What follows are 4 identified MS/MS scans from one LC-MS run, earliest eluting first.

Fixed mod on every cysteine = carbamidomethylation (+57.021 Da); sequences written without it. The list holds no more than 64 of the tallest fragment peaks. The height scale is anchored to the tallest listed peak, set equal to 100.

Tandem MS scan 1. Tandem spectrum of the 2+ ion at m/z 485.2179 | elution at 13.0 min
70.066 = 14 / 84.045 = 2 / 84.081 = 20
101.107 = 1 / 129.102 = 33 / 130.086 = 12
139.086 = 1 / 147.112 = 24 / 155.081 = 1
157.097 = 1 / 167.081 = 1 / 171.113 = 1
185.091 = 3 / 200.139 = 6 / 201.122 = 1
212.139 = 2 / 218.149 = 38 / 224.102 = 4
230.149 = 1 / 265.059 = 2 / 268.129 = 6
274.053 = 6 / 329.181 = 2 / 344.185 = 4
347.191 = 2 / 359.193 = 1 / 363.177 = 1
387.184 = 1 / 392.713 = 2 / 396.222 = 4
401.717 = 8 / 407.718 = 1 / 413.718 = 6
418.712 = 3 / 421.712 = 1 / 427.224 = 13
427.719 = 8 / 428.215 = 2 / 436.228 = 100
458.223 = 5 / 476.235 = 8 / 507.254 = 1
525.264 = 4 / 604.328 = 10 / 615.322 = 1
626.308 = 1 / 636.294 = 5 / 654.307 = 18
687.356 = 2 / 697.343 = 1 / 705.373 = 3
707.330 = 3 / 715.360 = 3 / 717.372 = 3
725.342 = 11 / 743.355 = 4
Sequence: S[+79.9663]PTKEEAK
Posterior probability: 90%
Other candidates: SPT[+79.9663]KEEAK (10%)
Same sequence; the site is what is uncertain.
PTMs: phosphorylation on S1
Theoretical neutral mass: 968.4216 Da
Intensity explained: 82%
Identified fragments for the leading candidate:
70.066 = 14 "imm P" / 84.045 = 2 "imm E-H2O" / 84.081 = 20 "imm K-NH3"
101.107 = 1 "imm K" / 129.102 = 33 "y1-H2O" / 130.086 = 12 "y1-NH3"
139.086 = 1 "n/a" / 147.112 = 24 "y1" / 155.081 = 1 "n/a"
157.097 = 1 "n/a" / 167.081 = 1 "b2-H3PO4" / 171.113 = 1 "n/a"
185.091 = 3 "n/a" / 200.139 = 6 "y2-H2O" / 201.122 = 1 "y2-NH3"
212.139 = 2 "int. TK-H2O" / 218.149 = 38 "y2" / 224.102 = 4 "n/a"
230.149 = 1 "int. TK" / 265.059 = 2 "b2" / 268.129 = 6 "b3-H3PO4"
274.053 = 6 "n/a" / 329.181 = 2 "y3-H2O" / 344.185 = 4 "y6-H2O^2+"
347.191 = 2 "y3" / 359.193 = 1 "int. TKE" / 363.177 = 1 "b7-H3PO4^2+"
387.184 = 1 "int. KEE" / 392.713 = 2 "y7-H2O^2+" / 396.222 = 4 "b4-H3PO4"
401.717 = 8 "y7^2+" / 407.718 = 1 "n/a" / 413.718 = 6 "n/a"
418.712 = 3 "n/a" / 421.712 = 1 "n/a" / 427.224 = 13 "n/a"
427.719 = 8 "n/a" / 428.215 = 2 "n/a" / 436.228 = 100 "precursor-H3PO4^2+"
458.223 = 5 "y4-H2O" / 476.235 = 8 "y4" / 507.254 = 1 "n/a"
525.264 = 4 "b5-H3PO4" / 604.328 = 10 "y5" / 615.322 = 1 "n/a"
626.308 = 1 "n/a" / 636.294 = 5 "n/a" / 654.307 = 18 "b6-H3PO4"
687.356 = 2 "n/a" / 697.343 = 1 "n/a" / 705.373 = 3 "y6"
707.330 = 3 "n/a" / 715.360 = 3 "n/a" / 717.372 = 3 "n/a"
725.342 = 11 "b7-H3PO4" / 743.355 = 4 "n/a"

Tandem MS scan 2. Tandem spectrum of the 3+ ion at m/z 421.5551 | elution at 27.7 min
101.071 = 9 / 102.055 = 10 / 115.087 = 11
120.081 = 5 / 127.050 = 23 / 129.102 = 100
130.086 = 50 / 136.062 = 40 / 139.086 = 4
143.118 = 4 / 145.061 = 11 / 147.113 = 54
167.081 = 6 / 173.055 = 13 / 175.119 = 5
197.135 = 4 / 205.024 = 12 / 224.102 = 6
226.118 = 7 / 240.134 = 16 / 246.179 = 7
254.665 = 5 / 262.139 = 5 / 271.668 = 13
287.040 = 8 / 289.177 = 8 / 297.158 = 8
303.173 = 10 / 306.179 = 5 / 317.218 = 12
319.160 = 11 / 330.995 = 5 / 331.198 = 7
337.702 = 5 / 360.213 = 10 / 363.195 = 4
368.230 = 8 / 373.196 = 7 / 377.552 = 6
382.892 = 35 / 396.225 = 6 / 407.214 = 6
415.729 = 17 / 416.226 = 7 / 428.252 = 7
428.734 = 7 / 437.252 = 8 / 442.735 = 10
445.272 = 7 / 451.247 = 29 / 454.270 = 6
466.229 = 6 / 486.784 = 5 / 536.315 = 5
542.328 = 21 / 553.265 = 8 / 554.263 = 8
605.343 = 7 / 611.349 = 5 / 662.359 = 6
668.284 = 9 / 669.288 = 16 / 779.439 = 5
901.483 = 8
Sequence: EKKPAS[+79.9663]PQAVK
Posterior probability: 99%
PTMs: phosphorylation on S6
Theoretical neutral mass: 1261.6432 Da
Intensity explained: 45%
Identified fragments:
101.071 = 9 "imm Q" / 102.055 = 10 "a1" / 115.087 = 11 "n/a"
120.081 = 5 "n/a" / 127.050 = 23 "n/a" / 129.102 = 100 "y1-H2O"
130.086 = 50 "y1-NH3" / 136.062 = 40 "n/a" / 139.086 = 4 "n/a"
143.118 = 4 "n/a" / 145.061 = 11 "n/a" / 147.113 = 54 "y1"
167.081 = 6 "n/a" / 173.055 = 13 "n/a" / 175.119 = 5 "n/a"
197.135 = 4 "n/a" / 205.024 = 12 "n/a" / 224.102 = 6 "n/a"
226.118 = 7 "n/a" / 240.134 = 16 "b2-H2O" / 246.179 = 7 "y2"
254.665 = 5 "n/a" / 262.139 = 5 "n/a" / 271.668 = 13 "y5^2+"
287.040 = 8 "n/a" / 289.177 = 8 "n/a" / 297.158 = 8 "int. PQA"
303.173 = 10 "n/a" / 306.179 = 5 "y6-H3PO4^2+" / 317.218 = 12 "y3"
319.160 = 11 "n/a" / 330.995 = 5 "n/a" / 331.198 = 7 "n/a"
337.702 = 5 "n/a" / 360.213 = 10 "n/a" / 363.195 = 4 "n/a"
368.230 = 8 "b3-H2O" / 373.196 = 7 "n/a" / 377.552 = 6 "n/a"
382.892 = 35 "n/a" / 396.225 = 6 "int. PQAV" / 407.214 = 6 "n/a"
415.729 = 17 "n/a" / 416.226 = 7 "n/a" / 428.252 = 7 "y4-NH3"
428.734 = 7 "n/a" / 437.252 = 8 "n/a" / 442.735 = 10 "n/a"
445.272 = 7 "y4" / 451.247 = 29 "n/a" / 454.270 = 6 "y9-H3PO4^2+"
466.229 = 6 "n/a" / 486.784 = 5 "n/a" / 536.315 = 5 "b5-H2O"
542.328 = 21 "y5" / 553.265 = 8 "n/a" / 554.263 = 8 "n/a"
605.343 = 7 "n/a" / 611.349 = 5 "y6-H3PO4" / 662.359 = 6 "n/a"
668.284 = 9 "n/a" / 669.288 = 16 "n/a" / 779.439 = 5 "y8-H3PO4"
901.483 = 8 "n/a"

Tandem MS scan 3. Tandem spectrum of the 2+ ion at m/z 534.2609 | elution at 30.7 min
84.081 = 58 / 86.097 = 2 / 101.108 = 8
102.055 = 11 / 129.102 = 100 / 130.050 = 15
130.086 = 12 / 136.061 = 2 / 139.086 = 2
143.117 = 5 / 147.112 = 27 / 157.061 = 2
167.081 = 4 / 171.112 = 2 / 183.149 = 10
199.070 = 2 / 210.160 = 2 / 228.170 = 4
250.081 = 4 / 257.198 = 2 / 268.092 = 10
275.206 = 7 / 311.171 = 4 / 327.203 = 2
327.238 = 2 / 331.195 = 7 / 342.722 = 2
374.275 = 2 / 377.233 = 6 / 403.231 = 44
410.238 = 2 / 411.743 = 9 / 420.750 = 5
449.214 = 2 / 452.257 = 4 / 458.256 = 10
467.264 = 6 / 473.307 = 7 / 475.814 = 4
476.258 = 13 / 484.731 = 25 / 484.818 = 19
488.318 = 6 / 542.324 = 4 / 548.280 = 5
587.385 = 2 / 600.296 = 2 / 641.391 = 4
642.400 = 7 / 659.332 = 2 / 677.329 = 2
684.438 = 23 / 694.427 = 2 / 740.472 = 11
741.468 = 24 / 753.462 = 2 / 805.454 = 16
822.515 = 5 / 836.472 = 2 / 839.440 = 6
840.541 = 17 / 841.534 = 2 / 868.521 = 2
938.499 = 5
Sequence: [+42.0106]-SSS[+79.9663]PVNVKK
Posterior probability: 98%
PTMs: acetylation on the N-terminus and phosphorylation on S3
Theoretical neutral mass: 1066.5060 Da
Intensity explained: 48%
Identified fragments:
84.081 = 58 "imm K-NH3" / 86.097 = 2 "n/a" / 101.108 = 8 "imm K"
102.055 = 11 "a1" / 129.102 = 100 "y1-H2O" / 130.050 = 15 "b1"
130.086 = 12 "y1-NH3" / 136.061 = 2 "n/a" / 139.086 = 2 "n/a"
143.117 = 5 "n/a" / 147.112 = 27 "y1" / 157.061 = 2 "n/a"
167.081 = 4 "n/a" / 171.112 = 2 "n/a" / 183.149 = 10 "n/a"
199.070 = 2 "b2-H2O" / 210.160 = 2 "n/a" / 228.170 = 4 "n/a"
250.081 = 4 "n/a" / 257.198 = 2 "y2-H2O" / 268.092 = 10 "n/a"
275.206 = 7 "y2" / 311.171 = 4 "int. PVN" / 327.203 = 2 "n/a"
327.238 = 2 "n/a" / 331.195 = 7 "n/a" / 342.722 = 2 "y6^2+"
374.275 = 2 "y3" / 377.233 = 6 "y7-H3PO4^2+" / 403.231 = 44 "n/a"
410.238 = 2 "int. PVNV" / 411.743 = 9 "n/a" / 420.750 = 5 "y8-H3PO4^2+"
449.214 = 2 "n/a" / 452.257 = 4 "n/a" / 458.256 = 10 "n/a"
467.264 = 6 "n/a" / 473.307 = 7 "n/a" / 475.814 = 4 "n/a"
476.258 = 13 "n/a" / 484.731 = 25 "n/a" / 484.818 = 19 "n/a"
488.318 = 6 "y4" / 542.324 = 4 "n/a" / 548.280 = 5 "n/a"
587.385 = 2 "y5" / 600.296 = 2 "n/a" / 641.391 = 4 "n/a"
642.400 = 7 "n/a" / 659.332 = 2 "n/a" / 677.329 = 2 "n/a"
684.438 = 23 "y6" / 694.427 = 2 "n/a" / 740.472 = 11 "n/a"
741.468 = 24 "n/a" / 753.462 = 2 "y7-H3PO4" / 805.454 = 16 "n/a"
822.515 = 5 "n/a" / 836.472 = 2 "n/a" / 839.440 = 6 "n/a"
840.541 = 17 "n/a" / 841.534 = 2 "n/a" / 868.521 = 2 "n/a"
938.499 = 5 "n/a"

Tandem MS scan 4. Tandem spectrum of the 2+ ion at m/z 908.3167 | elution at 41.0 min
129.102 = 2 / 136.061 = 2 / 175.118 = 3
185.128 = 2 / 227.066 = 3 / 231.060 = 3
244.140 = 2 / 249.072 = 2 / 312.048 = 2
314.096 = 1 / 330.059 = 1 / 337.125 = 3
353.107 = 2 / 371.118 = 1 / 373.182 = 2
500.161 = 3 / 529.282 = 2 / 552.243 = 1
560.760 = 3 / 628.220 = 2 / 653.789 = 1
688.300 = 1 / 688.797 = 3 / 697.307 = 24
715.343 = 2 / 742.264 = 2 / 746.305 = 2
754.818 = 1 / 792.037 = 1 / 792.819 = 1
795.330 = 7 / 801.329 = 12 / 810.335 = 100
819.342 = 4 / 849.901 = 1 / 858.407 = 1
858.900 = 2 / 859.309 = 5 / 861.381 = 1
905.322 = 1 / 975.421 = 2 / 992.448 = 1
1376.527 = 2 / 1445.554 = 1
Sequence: [+42.0106]-S[+79.9663]DSGEQNYGERES[+79.9663]R
Posterior probability: 99%
PTMs: acetylation on the N-terminus, phosphorylation on S1 and phosphorylation on S13
Theoretical neutral mass: 1814.6146 Da
Intensity explained: 30%
Identified fragments:
129.102 = 2 "n/a" / 136.061 = 2 "n/a" / 175.118 = 3 "y1"
185.128 = 2 "n/a" / 227.066 = 3 "b2-H3PO4" / 231.060 = 3 "n/a"
244.140 = 2 "y2-H3PO4" / 249.072 = 2 "n/a" / 312.048 = 2 "n/a"
314.096 = 1 "b3-H3PO4" / 330.059 = 1 "n/a" / 337.125 = 3 "n/a"
353.107 = 2 "n/a" / 371.118 = 1 "b4-H3PO4" / 373.182 = 2 "y3-H3PO4"
500.161 = 3 "b5-H3PO4" / 529.282 = 2 "y4-H3PO4" / 552.243 = 1 "n/a"
560.760 = 3 "y9-H3PO4^2+" / 628.220 = 2 "b6-H3PO4" / 653.789 = 1 "y11-H3PO4^2+"
688.300 = 1 "n/a" / 688.797 = 3 "n/a" / 697.307 = 24 "y12-H3PO4^2+"
715.343 = 2 "y6-H3PO4" / 742.264 = 2 "b7-H3PO4" / 746.305 = 2 "y12^2+"
754.818 = 1 "y13-H3PO4^2+" / 792.037 = 1 "n/a" / 792.819 = 1 "n/a"
795.330 = 7 "y6-H2O" / 801.329 = 12 "n/a" / 810.335 = 100 "n/a"
819.342 = 4 "n/a" / 849.901 = 1 "n/a" / 858.407 = 1 "n/a"
858.900 = 2 "n/a" / 859.309 = 5 "n/a" / 861.381 = 1 "n/a"
905.322 = 1 "b8-H3PO4" / 975.421 = 2 "n/a" / 992.448 = 1 "y8-H3PO4"
1376.527 = 2 "b12-H3PO4" / 1445.554 = 1 "n/a"

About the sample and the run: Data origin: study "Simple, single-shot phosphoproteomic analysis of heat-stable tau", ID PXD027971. The study covers Macaca mulatta and Rattus norvegicus. Sample conditions: material: dorsolateral prefrontal cortex; time: 25.3 years of age; age group: aged; extract: heat-stable fraction, TiO2 phosphopeptide enrichment. Protease for the digest: trypsin. These spectra were measured on Q Exactive.